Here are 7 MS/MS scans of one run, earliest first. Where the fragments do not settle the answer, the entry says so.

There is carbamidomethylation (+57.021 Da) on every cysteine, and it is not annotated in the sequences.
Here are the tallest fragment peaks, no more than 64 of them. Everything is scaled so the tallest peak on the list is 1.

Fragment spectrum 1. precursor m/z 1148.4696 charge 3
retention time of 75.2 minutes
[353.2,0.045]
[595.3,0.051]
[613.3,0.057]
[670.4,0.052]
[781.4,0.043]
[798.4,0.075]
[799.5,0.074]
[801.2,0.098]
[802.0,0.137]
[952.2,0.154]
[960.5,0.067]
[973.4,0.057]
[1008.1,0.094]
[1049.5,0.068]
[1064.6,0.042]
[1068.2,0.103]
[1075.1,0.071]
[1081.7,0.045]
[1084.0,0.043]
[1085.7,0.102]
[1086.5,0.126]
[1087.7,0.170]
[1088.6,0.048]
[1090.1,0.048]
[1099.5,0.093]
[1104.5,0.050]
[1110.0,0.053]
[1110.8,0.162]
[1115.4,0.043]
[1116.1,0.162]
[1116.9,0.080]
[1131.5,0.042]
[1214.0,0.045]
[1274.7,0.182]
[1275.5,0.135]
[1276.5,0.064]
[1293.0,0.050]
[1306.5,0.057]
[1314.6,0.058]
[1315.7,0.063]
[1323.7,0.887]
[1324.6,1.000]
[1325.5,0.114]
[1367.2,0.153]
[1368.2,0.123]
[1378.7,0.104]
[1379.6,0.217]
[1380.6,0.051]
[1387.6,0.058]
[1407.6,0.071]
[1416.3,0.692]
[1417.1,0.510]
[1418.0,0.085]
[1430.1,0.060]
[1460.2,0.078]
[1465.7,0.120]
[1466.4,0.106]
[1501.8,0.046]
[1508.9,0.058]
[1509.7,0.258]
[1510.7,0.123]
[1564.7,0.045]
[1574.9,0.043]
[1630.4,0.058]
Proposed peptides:
* IALESVGQPEEQMES(+79.97)GNCSGGDDDWTHLSSK (prob. 45%)
* IALESVGQPEEQMESGNCS(+79.97)GGDDDWTHLSSK (prob. 30%)
* IALESVGQPEEQMESGNCSGGDDDWTHLSS(+79.97)K (prob. 5%)
* IALESVGQPEEQMESGNCSGGDDDWTHLS(+79.97)SK (prob. 5%)
Too few site-determining ions to place the modification firmly.
Fragment ions for the leading candidate: 595.3 = b6-H2O, 613.3 = b6, 670.4 = b7, 781.4 = b8-NH3, 798.4 = b8, 952.2 = y17²⁺, 973.4 = y8, 1049.5 = y28³⁺, 1110.8 = y30³⁺, 1116.1 = prec-H3PO4³⁺, 1274.7 = y23-H3PO4²⁺, 1314.6 = y23-H2O²⁺, 1323.7 = y23²⁺, 1367.2 = y25-H3PO4²⁺, 1378.7 = y24-H2O²⁺, 1416.3 = y25²⁺, 1460.2 = y27-H3PO4²⁺, 1465.7 = y26²⁺, 1564.7 = y14, 1630.4 = y29²⁺

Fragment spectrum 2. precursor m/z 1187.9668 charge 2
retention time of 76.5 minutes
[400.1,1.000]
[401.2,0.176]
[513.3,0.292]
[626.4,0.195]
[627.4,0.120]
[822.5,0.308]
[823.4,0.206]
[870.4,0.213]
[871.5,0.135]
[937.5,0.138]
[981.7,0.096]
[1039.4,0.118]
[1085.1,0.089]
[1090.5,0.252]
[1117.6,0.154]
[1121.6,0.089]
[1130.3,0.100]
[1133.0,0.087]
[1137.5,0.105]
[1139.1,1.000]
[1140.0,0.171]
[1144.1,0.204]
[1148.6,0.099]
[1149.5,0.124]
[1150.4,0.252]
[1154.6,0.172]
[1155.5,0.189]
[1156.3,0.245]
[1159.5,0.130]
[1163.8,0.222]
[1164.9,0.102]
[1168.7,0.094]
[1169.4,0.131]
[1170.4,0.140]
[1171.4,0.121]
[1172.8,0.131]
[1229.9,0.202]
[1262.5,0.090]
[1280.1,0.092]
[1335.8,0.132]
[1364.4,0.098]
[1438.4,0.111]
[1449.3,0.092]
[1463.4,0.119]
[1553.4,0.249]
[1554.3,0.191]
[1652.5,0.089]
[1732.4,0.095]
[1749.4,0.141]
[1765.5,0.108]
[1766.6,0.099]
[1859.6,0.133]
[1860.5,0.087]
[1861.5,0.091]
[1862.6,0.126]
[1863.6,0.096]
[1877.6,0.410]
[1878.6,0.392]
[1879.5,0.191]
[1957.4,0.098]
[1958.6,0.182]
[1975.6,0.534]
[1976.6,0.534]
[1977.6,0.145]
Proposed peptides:
* DSALQDT(+79.97)DDS(+79.97)DDDPVLIPGAR (prob. 40%)
* DS(+79.97)ALQDTDDS(+79.97)DDDPVLIPGAR (prob. 35%)
* DS(+79.97)ALQDT(+79.97)DDSDDDPVLIPGAR (prob. 15%)
Too few site-determining ions to place the modification firmly.
Fragment ions for the leading candidate: 400.1 = y4, 401.2 = y4 13C, 513.3 = y5, 626.4 = y6, 822.5 = y8, 823.4 = y8 13C, 937.5 = y9, 1121.6 = y20-H2O²⁺, 1130.3 = y20²⁺, 1139.1 = prec-H3PO4²⁺, 1149.5 = y11-H2O, 1438.4 = b12, 1553.4 = b13, 1554.3 = b13 13C, 1749.4 = b15, 1862.6 = b16, 1863.6 = b16 13C, 1877.6 = b17-H3PO4, 1878.6 = b17-H3PO4 13C, 1958.6 = b17-NH3, 1975.6 = b17, 1976.6 = b17 13C

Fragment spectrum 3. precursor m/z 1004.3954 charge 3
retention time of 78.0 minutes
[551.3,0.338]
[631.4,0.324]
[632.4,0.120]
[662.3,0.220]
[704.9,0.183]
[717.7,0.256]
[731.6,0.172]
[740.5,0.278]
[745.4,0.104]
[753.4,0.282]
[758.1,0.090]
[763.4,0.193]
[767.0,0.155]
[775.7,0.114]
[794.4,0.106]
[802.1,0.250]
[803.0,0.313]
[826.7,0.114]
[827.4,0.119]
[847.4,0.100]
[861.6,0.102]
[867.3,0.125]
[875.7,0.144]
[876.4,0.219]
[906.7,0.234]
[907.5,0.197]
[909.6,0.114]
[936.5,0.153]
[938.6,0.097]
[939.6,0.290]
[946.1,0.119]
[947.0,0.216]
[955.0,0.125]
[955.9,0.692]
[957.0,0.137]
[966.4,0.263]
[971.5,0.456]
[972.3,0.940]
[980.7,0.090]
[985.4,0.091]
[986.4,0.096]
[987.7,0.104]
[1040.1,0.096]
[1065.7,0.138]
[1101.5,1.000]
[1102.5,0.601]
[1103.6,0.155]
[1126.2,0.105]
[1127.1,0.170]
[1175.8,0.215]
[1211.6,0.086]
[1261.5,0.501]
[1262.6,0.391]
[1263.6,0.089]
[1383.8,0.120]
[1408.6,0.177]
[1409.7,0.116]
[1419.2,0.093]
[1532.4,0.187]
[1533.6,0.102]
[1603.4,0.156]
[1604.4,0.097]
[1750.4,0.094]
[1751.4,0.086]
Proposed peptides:
* ATDS(+79.97)HSDS(+79.97)EEELAAFCPQLDDSTVAR (prob. 25%)
* ATDSHS(+79.97)DS(+79.97)EEELAAFCPQLDDSTVAR (prob. 15%)
* ATDS(+79.97)HS(+79.97)DSEEELAAFCPQLDDSTVAR (prob. 15%)
* AT(+79.97)DSHSDS(+79.97)EEELAAFCPQLDDSTVAR (prob. 15%)
Too few site-determining ions to place the modification firmly.
Fragment ions for the leading candidate: 551.3 = y10²⁺, 631.4 = y11²⁺, 704.9 = y12²⁺, 717.7 = b13-H3PO4²⁺, 740.5 = y13²⁺, 753.4 = b14-H3PO4²⁺, 767.0 = b13²⁺ or y14-H2O²⁺, 775.7 = y14²⁺, 802.1 = b14²⁺, 826.7 = b15-H3PO4²⁺, 875.7 = b15²⁺, 876.4 = y8, 906.7 = b16-H3PO4²⁺, 947.0 = y24³⁺ or b16-H2O²⁺, 955.9 = b16²⁺, 971.5 = prec-H3PO4³⁺, 986.4 = y9-H2O, 1101.5 = y10, 1102.5 = y10 13C, 1261.5 = y11, 1262.6 = y11 13C, 1408.6 = y12, 1409.7 = y12 13C, 1419.2 = b25²⁺, 1532.4 = b13, 1603.4 = b14, 1604.4 = b14 13C, 1750.4 = b15, 1751.4 = b15 13C

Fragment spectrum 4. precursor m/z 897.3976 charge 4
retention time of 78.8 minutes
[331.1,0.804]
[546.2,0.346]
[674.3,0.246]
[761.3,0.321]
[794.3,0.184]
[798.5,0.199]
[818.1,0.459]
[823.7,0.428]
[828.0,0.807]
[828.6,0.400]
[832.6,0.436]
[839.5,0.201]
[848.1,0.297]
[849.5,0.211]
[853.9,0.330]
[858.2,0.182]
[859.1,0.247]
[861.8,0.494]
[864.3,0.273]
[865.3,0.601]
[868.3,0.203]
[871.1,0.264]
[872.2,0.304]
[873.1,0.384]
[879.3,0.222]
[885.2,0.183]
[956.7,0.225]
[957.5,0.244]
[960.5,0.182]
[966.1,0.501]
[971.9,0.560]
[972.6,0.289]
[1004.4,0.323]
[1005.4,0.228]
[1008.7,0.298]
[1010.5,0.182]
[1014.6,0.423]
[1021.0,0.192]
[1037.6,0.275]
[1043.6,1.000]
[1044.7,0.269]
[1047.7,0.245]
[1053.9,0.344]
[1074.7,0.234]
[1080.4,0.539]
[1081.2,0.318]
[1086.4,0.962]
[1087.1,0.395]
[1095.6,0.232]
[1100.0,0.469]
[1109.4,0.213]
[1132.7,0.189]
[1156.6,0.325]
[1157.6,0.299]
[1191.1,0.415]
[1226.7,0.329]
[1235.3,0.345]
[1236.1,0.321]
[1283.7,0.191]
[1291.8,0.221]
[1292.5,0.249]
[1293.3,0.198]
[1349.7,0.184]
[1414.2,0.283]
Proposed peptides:
* EMPGSNIES(+79.97)S(+79.97)PEVEERPAVLSALDQSQSQPSK (prob. 45%)
* EMPGS(+79.97)NIESS(+79.97)PEVEERPAVLSALDQSQSQPSK (prob. 20%)
* EMPGSNIESS(+79.97)PEVEERPAVLS(+79.97)ALDQSQSQPSK (prob. 10%)
* EMPGS(+79.97)NIES(+79.97)SPEVEERPAVLSALDQSQSQPSK (prob. 5%)
Too few site-determining ions to place the modification firmly.
Fragment ions for the leading candidate: 331.1 = y3, 546.2 = y5, 674.3 = y6, 761.3 = y7, 828.6 = y16²⁺, 858.2 = b8, 873.1 = prec-H3PO4⁴⁺, 957.5 = b16-H2O²⁺, 966.1 = b17-H3PO4²⁺ or b16²⁺, 1004.4 = y9, 1005.4 = y9 13C, 1100.0 = b19²⁺, 1156.6 = b20²⁺, 1235.3 = b22²⁺, 1292.5 = b23²⁺, 1349.7 = b24²⁺

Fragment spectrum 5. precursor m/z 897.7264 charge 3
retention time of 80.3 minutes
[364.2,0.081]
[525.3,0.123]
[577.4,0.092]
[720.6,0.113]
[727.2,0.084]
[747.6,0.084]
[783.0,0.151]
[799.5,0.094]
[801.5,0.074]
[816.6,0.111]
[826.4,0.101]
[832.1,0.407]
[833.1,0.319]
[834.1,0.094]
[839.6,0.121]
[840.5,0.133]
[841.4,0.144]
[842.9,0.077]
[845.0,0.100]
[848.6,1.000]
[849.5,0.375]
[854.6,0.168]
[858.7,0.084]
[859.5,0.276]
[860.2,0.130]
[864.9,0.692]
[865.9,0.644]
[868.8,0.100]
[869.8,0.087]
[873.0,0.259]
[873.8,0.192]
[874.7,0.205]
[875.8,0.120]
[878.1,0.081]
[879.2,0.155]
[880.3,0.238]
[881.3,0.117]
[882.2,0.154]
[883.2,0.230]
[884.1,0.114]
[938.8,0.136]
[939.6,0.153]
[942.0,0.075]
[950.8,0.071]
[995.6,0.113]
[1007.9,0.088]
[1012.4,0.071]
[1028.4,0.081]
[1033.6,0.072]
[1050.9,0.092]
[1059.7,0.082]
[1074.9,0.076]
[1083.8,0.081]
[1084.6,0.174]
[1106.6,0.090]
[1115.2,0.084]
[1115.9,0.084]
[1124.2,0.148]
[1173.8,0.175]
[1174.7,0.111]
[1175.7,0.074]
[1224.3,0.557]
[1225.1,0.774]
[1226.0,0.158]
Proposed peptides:
* VAAVDDES(+79.97)DYQTEYEEELPAIPK (prob. 25%)
* VAAVDDESDY(+79.97)QTEYEEELPAIPK (prob. 10%)
* VAAVDDESDYQT(+79.97)EYEEELPAIPK (prob. 10%)
* VAAVDDESDYQTEY(+79.97)EEELPAIPK (prob. 10%)
Too few site-determining ions to place the modification firmly.
Fragment ions for the leading candidate: 525.3 = y5, 864.9 = prec-H3PO4³⁺, 1012.4 = y17-H3PO4²⁺, 1074.9 = b18-H2O²⁺, 1083.8 = b19-H3PO4²⁺ or b18²⁺, 1224.3 = b22-H3PO4²⁺ or b21²⁺

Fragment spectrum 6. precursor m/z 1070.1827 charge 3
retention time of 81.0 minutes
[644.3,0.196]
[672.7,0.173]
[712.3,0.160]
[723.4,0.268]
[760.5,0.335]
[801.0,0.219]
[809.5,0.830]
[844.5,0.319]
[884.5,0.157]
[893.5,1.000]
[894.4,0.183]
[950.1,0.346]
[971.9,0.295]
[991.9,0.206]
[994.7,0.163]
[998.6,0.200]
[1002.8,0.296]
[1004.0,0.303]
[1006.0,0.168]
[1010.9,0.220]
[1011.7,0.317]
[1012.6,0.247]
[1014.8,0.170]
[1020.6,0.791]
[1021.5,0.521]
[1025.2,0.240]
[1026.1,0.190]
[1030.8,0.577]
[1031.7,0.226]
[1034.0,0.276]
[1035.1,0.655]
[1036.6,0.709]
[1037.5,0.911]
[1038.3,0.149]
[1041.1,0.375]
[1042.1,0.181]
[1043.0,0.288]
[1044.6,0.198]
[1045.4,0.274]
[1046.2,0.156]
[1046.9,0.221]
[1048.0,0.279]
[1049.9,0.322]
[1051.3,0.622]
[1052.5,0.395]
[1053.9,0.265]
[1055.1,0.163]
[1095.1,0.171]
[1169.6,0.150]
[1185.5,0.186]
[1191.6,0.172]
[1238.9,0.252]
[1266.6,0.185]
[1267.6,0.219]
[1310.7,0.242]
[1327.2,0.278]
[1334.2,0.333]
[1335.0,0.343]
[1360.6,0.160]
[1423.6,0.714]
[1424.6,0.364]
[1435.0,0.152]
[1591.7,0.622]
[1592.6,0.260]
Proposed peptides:
* VPMAGVGGTEGPEQLPAPCPSQTGS(+79.97)PPVGLIK (prob. 70%)
* VPMAGVGGTEGPEQLPAPCPSQT(+79.97)GSPPVGLIK (prob. 10%)
* VPMAGVGGTEGPEQLPAPCPS(+79.97)QTGSPPVGLIK (prob. 5%)
Too few site-determining ions to place the modification firmly.
Fragment ions for the leading candidate: 723.4 = y7, 809.5 = y15²⁺, 893.5 = y17²⁺, 950.1 = y18²⁺, 1037.5 = prec-H3PO4³⁺, 1310.7 = b14, 1360.6 = y13, 1423.6 = b15, 1424.6 = b15 13C, 1591.7 = b17, 1592.6 = b17 13C

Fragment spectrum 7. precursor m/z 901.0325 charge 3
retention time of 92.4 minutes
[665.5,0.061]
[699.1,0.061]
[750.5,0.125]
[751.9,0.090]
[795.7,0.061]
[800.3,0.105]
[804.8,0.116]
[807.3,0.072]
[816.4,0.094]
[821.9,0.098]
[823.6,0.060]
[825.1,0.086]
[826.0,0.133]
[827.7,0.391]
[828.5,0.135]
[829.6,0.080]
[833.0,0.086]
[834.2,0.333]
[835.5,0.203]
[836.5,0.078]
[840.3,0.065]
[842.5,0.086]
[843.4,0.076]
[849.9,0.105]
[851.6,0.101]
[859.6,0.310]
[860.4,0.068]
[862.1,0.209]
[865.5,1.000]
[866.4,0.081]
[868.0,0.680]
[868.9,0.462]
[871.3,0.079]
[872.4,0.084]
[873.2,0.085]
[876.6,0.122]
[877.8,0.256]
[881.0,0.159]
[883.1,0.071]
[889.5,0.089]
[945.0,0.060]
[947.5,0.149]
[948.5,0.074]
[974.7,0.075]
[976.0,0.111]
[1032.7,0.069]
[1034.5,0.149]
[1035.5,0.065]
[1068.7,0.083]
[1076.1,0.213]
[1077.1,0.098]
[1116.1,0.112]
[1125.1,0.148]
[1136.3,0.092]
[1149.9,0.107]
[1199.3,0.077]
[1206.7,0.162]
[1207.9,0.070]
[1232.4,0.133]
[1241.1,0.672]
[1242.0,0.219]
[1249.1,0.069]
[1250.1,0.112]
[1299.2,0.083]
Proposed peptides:
* DKEET(+79.97)EGNESS(+79.97)EATSPVNAIYSLA (prob. 15%)
* DKEETEGNES(+79.97)S(+79.97)EATSPVNAIYSLA (prob. 15%)
* DKEET(+79.97)EGNES(+79.97)SEATSPVNAIYSLA (prob. 15%)
* DKEET(+79.97)EGNESSEATS(+79.97)PVNAIYSLA (prob. 10%)
Too few site-determining ions to place the modification firmly.
Fragment ions for the leading candidate: 699.1 = b12-H3PO4²⁺, 834.2 = b14²⁺, 868.0 = prec-H3PO4³⁺, 947.5 = y9, 948.5 = y9 13C, 976.0 = b17²⁺, 1034.5 = y10, 1035.5 = y10 13C, 1068.7 = b19²⁺, 1076.1 = b20-H3PO4²⁺, 1125.1 = b20²⁺, 1199.3 = b10, 1206.7 = y12 or b21²⁺, 1241.1 = b22-H2O²⁺, 1250.1 = b22²⁺

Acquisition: The biological source of the sample is Mus musculus. Global hippocampal phosphoproteome profiling of the 5XFAD familial Alzheimer's disease mouse model versus wild-type mice across three ages (three, six and nine months) with equal numbers of males and females. These runs belong to the nine-month time point. Conditions of this sample: material: hippocampus; time: 9 months of age; extract: TiO2-enriched phosphopeptides. Proteins were digested with trypsin. Instrument and fragmentation method: LTQ Orbitrap Elite, CID. Fragments were measured at unit resolution, so match them within 0.5 m/z.